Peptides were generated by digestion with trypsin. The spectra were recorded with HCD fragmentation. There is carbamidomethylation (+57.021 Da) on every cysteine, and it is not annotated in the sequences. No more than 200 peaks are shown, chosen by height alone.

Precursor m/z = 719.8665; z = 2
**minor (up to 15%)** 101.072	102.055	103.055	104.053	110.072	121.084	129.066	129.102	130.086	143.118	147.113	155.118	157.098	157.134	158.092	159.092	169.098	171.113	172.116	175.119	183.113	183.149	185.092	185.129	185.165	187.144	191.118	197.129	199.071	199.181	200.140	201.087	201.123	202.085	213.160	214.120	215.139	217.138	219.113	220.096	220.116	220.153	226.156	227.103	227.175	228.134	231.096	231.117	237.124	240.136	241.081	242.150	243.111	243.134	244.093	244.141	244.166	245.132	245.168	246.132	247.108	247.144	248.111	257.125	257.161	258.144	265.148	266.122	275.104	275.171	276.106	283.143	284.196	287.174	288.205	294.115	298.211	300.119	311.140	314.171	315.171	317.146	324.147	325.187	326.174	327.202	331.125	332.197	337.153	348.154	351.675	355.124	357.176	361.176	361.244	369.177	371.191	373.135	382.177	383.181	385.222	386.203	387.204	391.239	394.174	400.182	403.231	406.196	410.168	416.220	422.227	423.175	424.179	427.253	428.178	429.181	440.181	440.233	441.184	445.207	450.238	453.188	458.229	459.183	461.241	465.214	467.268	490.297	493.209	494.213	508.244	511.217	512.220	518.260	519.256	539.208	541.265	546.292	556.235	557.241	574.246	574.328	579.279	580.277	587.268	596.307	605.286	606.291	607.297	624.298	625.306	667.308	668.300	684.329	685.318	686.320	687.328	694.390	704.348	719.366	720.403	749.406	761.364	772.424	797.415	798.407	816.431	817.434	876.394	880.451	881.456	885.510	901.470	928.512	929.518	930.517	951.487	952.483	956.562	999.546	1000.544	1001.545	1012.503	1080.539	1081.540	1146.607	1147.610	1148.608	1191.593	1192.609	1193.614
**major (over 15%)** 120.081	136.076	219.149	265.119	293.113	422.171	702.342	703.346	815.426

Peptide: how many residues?
Number of residues: 12.

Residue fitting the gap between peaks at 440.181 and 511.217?
For a gap of 71.036, the match is alanine (A), with residue mass 71.037.

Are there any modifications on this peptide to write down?
No reportable modification.

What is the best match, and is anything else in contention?
EYFALLPSDQQK
Conf.: high, 99%
Could also be: none

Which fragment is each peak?
702.342 y6, 120.081 immonium F, 265.119 a2, 703.346 y6+i, 293.113 b2, 422.171 b3-H2O, 815.426 y7, 136.076 immonium Y, 493.209 b4-H2O, 219.113 int(FA), 440.181 b3, 816.431 y7+i, 428.178 int(PSDQ), 185.129 int(AL), 556.235 int(PSDQQ), 928.512 y8, 147.113 y1, 704.348 y6+2i, 999.546 y9, 121.084 immonium F+i, 129.102 y1-H2O, 511.217 b4, 423.175 b3-H2O+i, 332.197 int(FAL), 266.122 a2+i, 386.203 y3-NH3, 157.134 int(AL-CO), 382.177 int(YFA), 685.318 y6-NH3, 385.222 y3-H2O, 101.072 immonium Q, 1000.544 y9+i, 684.329 y6-H2O, 929.518 y8+i, 518.260 y4, 403.231 y3, 275.104 b2-H2O, 300.119 int(PSD), 199.181 int(LL-CO), 191.118 int(FA-CO), 102.055 a1, 258.144 y2-NH3, 605.286 y5, 130.086 y1-NH3, 311.140 int(YF), 1146.607 y10, 624.298 b5, 494.213 b4-H2O+i, 557.241 int(PSDQQ)+i, 227.175 int(LL), 294.115 b2+i, 275.171 y2, 441.184 b3+i, 1147.610 y10+i, 283.143 int(YF-CO), 606.291 y5+i, 512.220 b4+i, 220.116 int(FA)+i, 798.407 y7-NH3, 257.161 y2-H2O, 797.415 y7-H2O, 817.434 y7+2i, 244.093 int(DQ), 686.320 y6-NH3+i, 625.306 b5+i, 429.181 int(PSDQ)+i, 930.517 y8+2i, 185.092 int(PS), 1001.545 y9+2i, 331.125 int(SDQ), 351.675 y6²⁺, 298.211 int(ALL), 596.307 a5, 459.183 int(SDQQ), 383.181 int(YFA)+i, 687.328 y6-NH3+2i, 157.098 int(PS-CO), 424.179 b3-H2O+2i, 276.106 b2-H2O+i, 607.297 y5+2i, 387.204 y3-NH3+i, 1148.608 y10+2i, 257.125 int(QQ)

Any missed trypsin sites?
No site was missed.

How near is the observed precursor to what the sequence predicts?
We calculate m/z 719.8643, so the error is +3.1 ppm.